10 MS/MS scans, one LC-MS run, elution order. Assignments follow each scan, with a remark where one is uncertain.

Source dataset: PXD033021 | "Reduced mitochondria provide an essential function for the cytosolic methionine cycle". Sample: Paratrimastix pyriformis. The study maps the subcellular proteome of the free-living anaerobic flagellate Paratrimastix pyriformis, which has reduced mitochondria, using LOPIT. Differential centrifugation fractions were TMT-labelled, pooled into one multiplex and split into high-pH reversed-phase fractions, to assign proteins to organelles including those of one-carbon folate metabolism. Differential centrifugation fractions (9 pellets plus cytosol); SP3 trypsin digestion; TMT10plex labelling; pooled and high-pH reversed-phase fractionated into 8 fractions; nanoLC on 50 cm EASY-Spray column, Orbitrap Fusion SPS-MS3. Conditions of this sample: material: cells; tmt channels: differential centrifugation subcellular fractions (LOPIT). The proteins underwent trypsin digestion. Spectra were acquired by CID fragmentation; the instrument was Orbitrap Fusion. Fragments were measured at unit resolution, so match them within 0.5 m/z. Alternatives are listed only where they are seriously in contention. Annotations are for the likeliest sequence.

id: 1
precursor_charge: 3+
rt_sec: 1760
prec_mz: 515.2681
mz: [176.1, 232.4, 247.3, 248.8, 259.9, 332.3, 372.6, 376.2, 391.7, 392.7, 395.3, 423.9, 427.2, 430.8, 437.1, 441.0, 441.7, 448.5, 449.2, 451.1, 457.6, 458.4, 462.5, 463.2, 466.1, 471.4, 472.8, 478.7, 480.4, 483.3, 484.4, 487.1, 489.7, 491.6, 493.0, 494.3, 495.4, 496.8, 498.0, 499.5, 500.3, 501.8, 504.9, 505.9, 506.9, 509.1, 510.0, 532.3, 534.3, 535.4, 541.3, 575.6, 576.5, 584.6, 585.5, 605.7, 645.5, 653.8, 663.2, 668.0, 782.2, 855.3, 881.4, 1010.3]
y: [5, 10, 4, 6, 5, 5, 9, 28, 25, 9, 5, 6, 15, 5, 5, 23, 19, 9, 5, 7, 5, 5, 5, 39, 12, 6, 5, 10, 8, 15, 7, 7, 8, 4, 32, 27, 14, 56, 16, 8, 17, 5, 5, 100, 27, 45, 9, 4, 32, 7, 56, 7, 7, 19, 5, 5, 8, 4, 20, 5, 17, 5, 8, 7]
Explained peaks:
ion	m/z
y1 +K(tmt)	376.2
y2 +S	463.2
y3 +A	534.3
y4 +E	663.2
y4 2+	332.3
b6	782.2
b6 2+	391.7
b7 +V	881.4
b7 2+	441.0
b8 +E	1010.3
b8 2+	505.9
b9 2+ +A	541.3
b10 2+ +S	584.6
b8-H2O 2+	496.8
prec-H2O 3+	509.1
y3 iso1	535.4
Best match: RHETEEVEASK(tmt) (highly likely)
Monoisotopic mass: 1542.7841 Da
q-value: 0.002
Precursor neutral mass: 1542.782 Da
Residues the ladder does not order: R1-E6

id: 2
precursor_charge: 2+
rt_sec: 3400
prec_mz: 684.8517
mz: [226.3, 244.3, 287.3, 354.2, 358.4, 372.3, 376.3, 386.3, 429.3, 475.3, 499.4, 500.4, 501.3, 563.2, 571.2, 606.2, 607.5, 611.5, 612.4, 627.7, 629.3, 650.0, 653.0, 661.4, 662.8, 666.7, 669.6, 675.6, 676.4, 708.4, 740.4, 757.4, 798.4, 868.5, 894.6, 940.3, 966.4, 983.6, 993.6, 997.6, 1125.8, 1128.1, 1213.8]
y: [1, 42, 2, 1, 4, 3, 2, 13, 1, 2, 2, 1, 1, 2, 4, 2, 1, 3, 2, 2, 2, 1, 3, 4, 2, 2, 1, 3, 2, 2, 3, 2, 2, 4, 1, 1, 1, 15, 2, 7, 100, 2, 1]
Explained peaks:
ion	m/z
y2 +PQ	244.3
y3 +Q	372.3
y8	983.6
b2 +(tmt)-GV	386.3
b7	997.6
b8 +Q	1125.8
y5-H2O	611.5
a2	358.4
Best match: (tmt)-GVPEQQEQPQ (almost certain)
Monoisotopic mass: 1367.6884 Da
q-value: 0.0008
Precursor neutral mass: 1367.689 Da
Residues the ladder does not order: G1-V2, P3-E7, P9-Q10

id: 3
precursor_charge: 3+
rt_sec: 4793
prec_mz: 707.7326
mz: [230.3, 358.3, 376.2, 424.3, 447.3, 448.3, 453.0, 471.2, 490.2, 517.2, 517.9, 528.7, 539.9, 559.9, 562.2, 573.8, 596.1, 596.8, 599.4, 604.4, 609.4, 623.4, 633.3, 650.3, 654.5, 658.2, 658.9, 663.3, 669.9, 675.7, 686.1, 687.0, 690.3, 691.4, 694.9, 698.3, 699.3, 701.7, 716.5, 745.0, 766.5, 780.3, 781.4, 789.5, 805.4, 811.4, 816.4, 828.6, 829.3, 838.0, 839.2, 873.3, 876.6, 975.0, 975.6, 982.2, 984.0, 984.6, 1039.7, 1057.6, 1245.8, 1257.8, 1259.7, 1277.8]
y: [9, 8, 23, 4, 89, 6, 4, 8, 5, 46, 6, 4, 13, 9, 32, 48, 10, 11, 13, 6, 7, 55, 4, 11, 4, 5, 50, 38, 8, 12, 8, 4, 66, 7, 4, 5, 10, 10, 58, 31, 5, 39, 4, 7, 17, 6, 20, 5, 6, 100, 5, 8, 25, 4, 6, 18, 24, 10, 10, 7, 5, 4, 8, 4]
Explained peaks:
ion	m/z
y1 +K(tmt)	376.2
y2 +A	447.3
y3 +N(deam)	562.2
y4 +A	633.3
y5 +G	690.3
y6 +D	805.4
y10 2+	609.4
y12 2+ +K(tmt)G	816.4
b2 +(tmt)-ME	490.2
b3 2+ +K(tmt)	424.3
b5 2+ +GE	517.2
b6 2+ +I	573.8
b7 2+ +V	623.4
b8 2+ +A	658.9
b9 2+ +D	716.5
b10 2+ +G	745.0
b11 2+ +A	780.3
b12 2+ +N(deam)	838.0
b13 2+ +A	873.3
y1-H2O	358.3
b8-NH3 2+ or b8-H2O 2+	650.3
prec-H2O 3+	701.7
y2 iso1	448.3
y5 iso1	691.4
Best match: (tmt)-MEK(tmt)GEIVADGAN(deam)AK(tmt) (almost certain)
Monoisotopic mass: 2120.1756 Da
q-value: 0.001
Precursor neutral mass: 2120.176 Da
Residues the ladder does not order: M1-E2

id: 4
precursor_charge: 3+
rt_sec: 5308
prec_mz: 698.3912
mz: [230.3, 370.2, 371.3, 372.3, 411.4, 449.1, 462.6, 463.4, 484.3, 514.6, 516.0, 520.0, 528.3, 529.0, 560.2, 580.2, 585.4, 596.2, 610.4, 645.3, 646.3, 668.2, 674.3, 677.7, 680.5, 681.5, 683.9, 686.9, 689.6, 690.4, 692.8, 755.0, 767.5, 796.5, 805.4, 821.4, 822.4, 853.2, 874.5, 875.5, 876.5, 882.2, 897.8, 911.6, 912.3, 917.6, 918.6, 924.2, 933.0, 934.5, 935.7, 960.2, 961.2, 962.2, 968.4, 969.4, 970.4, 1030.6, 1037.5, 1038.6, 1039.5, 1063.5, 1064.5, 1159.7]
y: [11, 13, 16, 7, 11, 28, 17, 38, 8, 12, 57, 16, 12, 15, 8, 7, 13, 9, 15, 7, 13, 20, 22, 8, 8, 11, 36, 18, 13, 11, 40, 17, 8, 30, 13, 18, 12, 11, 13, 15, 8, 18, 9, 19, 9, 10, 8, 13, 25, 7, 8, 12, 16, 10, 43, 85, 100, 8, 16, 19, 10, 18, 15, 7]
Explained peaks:
ion	m/z
y5	917.6
y6 +L	1030.6
y6 2+	516.0
y7 +Q(deam)	1159.7
y10 2+ +NFL	767.5
y12 2+ +TQ	882.2
b3 +(tmt)-TTQ	560.2
b4 +N	674.3
b5 +F	821.4
b6 +L	934.5
b7 +Q(deam)	1063.5
b11 2+	911.6
b12 2+ +P	960.2
a4	646.3
prec-H2O 3+	692.8
b5 iso1	822.4
b7 iso1	1064.5
Best match: (tmt)-TTQNFLQ(deam)LC(cam)QK(tmt)PR (highly likely)
Monoisotopic mass: 2092.1505 Da
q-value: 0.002
Precursor neutral mass: 2092.152 Da
Residues the ladder does not order: T2-Q3, C9-K11

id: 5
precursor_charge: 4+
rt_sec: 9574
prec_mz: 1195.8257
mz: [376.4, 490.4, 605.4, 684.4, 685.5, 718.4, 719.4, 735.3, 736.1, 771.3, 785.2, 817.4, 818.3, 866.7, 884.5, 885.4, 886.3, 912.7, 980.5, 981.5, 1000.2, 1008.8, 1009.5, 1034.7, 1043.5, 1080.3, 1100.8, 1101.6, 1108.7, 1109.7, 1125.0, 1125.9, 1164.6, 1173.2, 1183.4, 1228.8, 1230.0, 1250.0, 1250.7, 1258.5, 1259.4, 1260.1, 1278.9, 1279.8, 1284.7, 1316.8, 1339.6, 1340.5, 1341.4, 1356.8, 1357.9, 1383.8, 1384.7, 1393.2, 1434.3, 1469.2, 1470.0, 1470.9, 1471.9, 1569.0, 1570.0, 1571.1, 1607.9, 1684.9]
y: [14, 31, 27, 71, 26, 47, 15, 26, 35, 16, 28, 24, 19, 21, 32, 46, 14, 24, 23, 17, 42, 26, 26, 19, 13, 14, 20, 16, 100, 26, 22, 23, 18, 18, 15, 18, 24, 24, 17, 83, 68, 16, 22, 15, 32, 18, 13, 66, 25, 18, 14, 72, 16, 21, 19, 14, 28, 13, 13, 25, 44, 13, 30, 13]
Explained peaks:
ion	m/z
y1 +K(tmt)	376.4
y2 +N	490.4
y3 +D	605.4
y4 +I	718.4
y5 +V	817.4
y6 +Y	980.5
y7 +Q	1108.7
y9 +GI	1278.9
y20 2+	1230.0
y21 2+ +G	1258.5
y22 2+ +Y	1339.6
b4	684.4
b6 +SL	884.5
b9 +SEQ	1228.8
b10 +Q	1356.8
b12 +LV	1569.0
y25 2+ or b25-H2O 2+	1469.2
b4 iso1	685.5
y4 iso1	719.4
y6 iso1	981.5
y7 iso1	1109.7
y9 iso1	1279.8
b10 iso1	1357.9
Best match: (tmt)-NQLVSLSEQQLVDC(cam)ATSYGNEGC(cam)N(deam)GGLM(ox)TEGIQYVIDNK(tmt) (about even); alternatively (tmt)-NQLVSLSEQQLVDC(cam)ATSYGN(deam)EGC(cam)NGGLM(ox)TEGIQYVIDNK(tmt) (less likely); alternatively (tmt)-NQLVSLSEQQLVDC(cam)ATSYGNEGC(cam)NGGLM(ox)TEGIQ(deam)YVIDNK(tmt) (less likely); alternatively (tmt)-NQLVSLSEQQ(deam)LVDC(cam)ATSYGNEGC(cam)NGGLM(ox)TEGIQYVIDNK(tmt) (less likely)
These differ only in where the modification sits.
Precursor neutral mass: 4779.274 Da

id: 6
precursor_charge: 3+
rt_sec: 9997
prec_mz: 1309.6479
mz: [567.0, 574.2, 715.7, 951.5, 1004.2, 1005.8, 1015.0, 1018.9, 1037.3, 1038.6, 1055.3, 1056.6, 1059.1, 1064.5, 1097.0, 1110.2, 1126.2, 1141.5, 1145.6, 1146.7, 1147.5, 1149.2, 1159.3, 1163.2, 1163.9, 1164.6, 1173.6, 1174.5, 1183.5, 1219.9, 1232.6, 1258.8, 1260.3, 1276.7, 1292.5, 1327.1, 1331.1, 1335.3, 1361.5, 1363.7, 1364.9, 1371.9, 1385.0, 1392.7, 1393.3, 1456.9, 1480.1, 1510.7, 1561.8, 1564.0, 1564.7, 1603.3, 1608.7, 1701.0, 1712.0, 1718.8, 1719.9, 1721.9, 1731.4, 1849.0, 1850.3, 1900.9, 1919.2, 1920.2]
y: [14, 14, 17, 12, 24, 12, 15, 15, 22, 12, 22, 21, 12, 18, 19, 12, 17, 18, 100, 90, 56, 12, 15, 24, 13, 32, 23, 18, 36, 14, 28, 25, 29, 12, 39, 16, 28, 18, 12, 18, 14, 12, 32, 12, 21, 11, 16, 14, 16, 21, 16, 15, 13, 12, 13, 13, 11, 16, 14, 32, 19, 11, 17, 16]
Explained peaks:
ion	m/z
y9	1145.6
y10 +L	1258.8
y13 +YAA	1564.0
b14	1849.0
b16 2+ +AS	1004.2
b22 2+	1335.3
y9 iso1	1146.7
Best match: (tmt)-GTAQQPEIYFQ(deam)LLEASNNEYAALPEIVQEQM(ox)R (less likely); alternatively (tmt)-GTAQQ(deam)PEIYFQLLEASNNEYAALPEIVQEQM(ox)R (less likely); alternatively (tmt)-GTAQ(deam)QPEIYFQLLEASNNEYAALPEIVQEQM(ox)R (less likely); alternatively (tmt)-GTAQQPEIYFQLLEASNN(deam)EYAALPEIVQEQM(ox)R (less likely)
These differ only in where the modification sits.
Precursor neutral mass: 3925.922 Da

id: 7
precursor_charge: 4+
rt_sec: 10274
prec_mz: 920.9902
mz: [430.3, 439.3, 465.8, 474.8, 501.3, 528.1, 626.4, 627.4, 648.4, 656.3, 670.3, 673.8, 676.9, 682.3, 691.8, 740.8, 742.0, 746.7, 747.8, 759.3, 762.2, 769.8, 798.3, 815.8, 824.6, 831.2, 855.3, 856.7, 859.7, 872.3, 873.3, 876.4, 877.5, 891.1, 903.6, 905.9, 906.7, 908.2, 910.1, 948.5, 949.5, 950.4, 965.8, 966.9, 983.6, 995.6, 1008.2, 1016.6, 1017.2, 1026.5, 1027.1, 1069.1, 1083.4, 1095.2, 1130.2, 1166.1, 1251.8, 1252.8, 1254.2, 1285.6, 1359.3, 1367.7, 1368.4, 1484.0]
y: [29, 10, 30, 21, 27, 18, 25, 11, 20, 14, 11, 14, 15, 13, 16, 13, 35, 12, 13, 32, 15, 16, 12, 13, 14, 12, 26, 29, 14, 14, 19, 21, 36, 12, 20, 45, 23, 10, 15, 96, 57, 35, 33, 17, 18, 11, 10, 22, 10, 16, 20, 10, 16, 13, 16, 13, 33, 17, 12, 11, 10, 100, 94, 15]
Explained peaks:
ion	m/z
y3 +YW(kyn)R	528.1
y5 +AA	670.3
y6 +Q	798.3
y7 +G	855.3
y11	1251.8
y11 2+	626.4
y12 2+ +T	676.9
y17 2+	876.4
y20 2+ +SNV	1026.5
y27 2+	1367.7
b2 +(tmt)-TV	430.3
b3 +A	501.3
b4 +F	648.4
b6 +QT	877.5
b7 +A	948.5
b17 2+	965.8
y9 or y21 2+	1083.4
b7 iso1	949.5
y11 iso1	1252.8
Best match: (tmt)-TVAFQTAPGPFGLISNVTGAVATPAEVGQAAYW(kyn)R (about even)
Precursor neutral mass: 3679.932 Da

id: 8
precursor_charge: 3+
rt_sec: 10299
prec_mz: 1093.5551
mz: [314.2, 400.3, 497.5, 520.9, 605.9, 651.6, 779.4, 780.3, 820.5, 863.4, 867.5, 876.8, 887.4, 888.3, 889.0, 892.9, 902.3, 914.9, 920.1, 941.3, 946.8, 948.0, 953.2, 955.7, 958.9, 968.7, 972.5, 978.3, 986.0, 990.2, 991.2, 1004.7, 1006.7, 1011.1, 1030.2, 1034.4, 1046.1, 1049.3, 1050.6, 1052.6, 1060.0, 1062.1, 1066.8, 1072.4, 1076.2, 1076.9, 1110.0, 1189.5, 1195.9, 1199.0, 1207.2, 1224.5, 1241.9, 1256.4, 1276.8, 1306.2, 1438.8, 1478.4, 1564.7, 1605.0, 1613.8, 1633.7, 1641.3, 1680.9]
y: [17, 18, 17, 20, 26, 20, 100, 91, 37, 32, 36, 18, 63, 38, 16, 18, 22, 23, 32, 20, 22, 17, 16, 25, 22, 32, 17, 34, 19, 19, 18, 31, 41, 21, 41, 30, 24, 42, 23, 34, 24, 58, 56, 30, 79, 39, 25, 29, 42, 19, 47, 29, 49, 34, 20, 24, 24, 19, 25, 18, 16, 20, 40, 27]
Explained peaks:
ion	m/z
y5	867.5
y8 +DNQ	1224.5
y10 +DV	1438.8
b5	779.4
b15 2+	978.3
b17-H2O 2+	1076.2
Best match: (tmt)-EPLPLPPGFEWFTVDVDNQSEM(ox)QK(tmt) as its M+1 isotope (almost certain)
Monoisotopic mass: 3276.6419 Da
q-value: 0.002
Precursor neutral mass: 3277.643 Da (M+1 peak)
Residues the ladder does not order: E1-L5, P6-V14, D17-Q19, S20-K24

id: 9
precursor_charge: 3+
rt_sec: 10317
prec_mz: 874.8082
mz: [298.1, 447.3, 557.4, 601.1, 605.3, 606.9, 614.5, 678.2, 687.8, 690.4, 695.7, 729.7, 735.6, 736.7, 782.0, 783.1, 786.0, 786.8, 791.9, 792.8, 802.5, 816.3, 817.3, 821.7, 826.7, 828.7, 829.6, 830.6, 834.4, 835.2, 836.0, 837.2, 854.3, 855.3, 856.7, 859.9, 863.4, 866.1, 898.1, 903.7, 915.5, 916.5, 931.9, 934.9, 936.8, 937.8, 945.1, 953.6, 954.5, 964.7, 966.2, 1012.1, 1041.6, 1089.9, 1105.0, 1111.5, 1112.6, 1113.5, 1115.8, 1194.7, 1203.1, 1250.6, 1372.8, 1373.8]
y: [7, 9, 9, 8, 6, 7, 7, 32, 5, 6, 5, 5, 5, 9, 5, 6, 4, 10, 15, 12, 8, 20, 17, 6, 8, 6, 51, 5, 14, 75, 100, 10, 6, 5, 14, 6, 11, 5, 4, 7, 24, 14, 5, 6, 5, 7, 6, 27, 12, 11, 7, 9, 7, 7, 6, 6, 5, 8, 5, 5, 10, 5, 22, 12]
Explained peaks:
ion	m/z
y9	856.7
y10 +P	953.6
y13 +PLS	1250.6
b6	915.5
b8 +PV	1111.5
b10 +TC(cam)	1372.8
b11 2+ +P	735.6
b12 2+ +L	791.9
b13 2+ +S	835.2
b21 2+	1203.1
b9-H2O	1194.7
b12-H2O 2+	783.1
b6 iso1	916.5
y10 iso1	954.5
b8 iso1	1112.6
b10 iso1	1373.8
Best match: (tmt)-VWLDTAPVTC(cam)PLSPPSAPIATVT (highly likely)
Monoisotopic mass: 2621.3978 Da
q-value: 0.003
Precursor neutral mass: 2621.403 Da
Residues the ladder does not order: V1-A6, P7-V8, T9-C10, P15-T21, V22-T23

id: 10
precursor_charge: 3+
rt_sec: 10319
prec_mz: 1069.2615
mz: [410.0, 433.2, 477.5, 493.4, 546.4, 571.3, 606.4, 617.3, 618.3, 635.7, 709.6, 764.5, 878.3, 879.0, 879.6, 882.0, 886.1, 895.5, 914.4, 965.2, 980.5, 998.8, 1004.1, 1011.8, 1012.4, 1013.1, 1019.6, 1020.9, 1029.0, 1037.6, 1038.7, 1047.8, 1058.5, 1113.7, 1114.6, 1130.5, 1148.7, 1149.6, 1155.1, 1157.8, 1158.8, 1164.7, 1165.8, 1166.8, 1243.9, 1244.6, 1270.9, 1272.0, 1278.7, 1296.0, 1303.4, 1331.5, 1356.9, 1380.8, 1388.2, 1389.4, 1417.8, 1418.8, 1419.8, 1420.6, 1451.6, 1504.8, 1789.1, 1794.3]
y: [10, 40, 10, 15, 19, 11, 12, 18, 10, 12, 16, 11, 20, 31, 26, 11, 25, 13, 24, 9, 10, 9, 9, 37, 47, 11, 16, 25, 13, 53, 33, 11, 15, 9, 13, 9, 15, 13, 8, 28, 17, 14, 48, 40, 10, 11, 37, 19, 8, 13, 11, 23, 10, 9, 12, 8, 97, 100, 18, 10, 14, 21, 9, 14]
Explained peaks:
ion	m/z
y2 +GK(tmt)	433.2
y3 +L	546.4
y4 +A	617.3
y5 +F	764.5
y6 +N(deam)	879.6
y7 +T	980.5
y8 +G	1037.6
y9 +Q	1165.8
y10 +L	1278.7
y15	1789.1
y15 2+	895.5
b8	1058.5
b9 +V	1157.8
b10 +L	1270.9
b11 +F	1417.8
b14 2+ +PQI	879.0
b19 2+	1113.7
y8-H2O	1019.6
y9-NH3	1148.7
y15-H2O 2+	886.1
b17-H2O 2+	1012.4
b6 or b15 2+	914.4
y8 iso1	1038.7
y9-NH3 iso1	1149.6
b9 iso1	1158.8
y9 iso1	1166.8
b10 iso1	1272.0
b11 iso1	1418.8
Best match: (tmt)-QPTAWTGSVLFPQIATLQGTN(deam)FALGK(tmt) (almost certain)
Monoisotopic mass: 3204.7589 Da
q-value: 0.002
Precursor neutral mass: 3204.763 Da
Residues the ladder does not order: Q1-S8, P12-I14, A15-T16, G25-K26